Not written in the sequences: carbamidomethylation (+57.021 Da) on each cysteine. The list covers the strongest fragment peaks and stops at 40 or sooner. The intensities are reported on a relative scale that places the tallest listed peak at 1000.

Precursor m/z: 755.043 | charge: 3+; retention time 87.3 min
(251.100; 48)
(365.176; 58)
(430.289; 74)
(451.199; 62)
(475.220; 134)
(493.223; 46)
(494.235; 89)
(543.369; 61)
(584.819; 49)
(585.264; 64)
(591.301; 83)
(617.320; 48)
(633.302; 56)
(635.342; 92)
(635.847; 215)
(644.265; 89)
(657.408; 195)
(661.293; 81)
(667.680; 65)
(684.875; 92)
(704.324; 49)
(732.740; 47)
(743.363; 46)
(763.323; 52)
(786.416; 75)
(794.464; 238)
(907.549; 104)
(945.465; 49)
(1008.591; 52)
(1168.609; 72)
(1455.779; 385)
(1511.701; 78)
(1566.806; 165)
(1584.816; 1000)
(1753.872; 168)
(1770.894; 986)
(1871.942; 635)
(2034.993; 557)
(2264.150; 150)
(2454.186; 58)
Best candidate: EVYTWESVTCTIHNIVVGR
Estimated confidence: near certain, 99%
Mods: only the fixed ones
Elemental formula: C100H155N27O31S
Explained intensity: 77%
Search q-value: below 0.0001
Stretches of unproven order: E1-V2, I15-R19
Explained peaks:
543.369: y5
657.408: y6
794.464: y7
907.549: y8
1008.591: y9
584.819: y10++
635.342: y11++
684.875: y12++
1455.779: y13
1584.816: y14
1770.894: y15
1871.942: y16
2034.993: y17
493.223: b4
1566.806: y14-H2O
1753.872: y15-NH3
475.220: b4-H2O
661.293: b5-H2O
451.199: int YTW

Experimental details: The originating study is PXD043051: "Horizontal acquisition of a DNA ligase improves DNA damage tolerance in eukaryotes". The sample material stems from Adineta vaga. Cleaved with trypsin. The spectra were recorded on timsTOF Pro.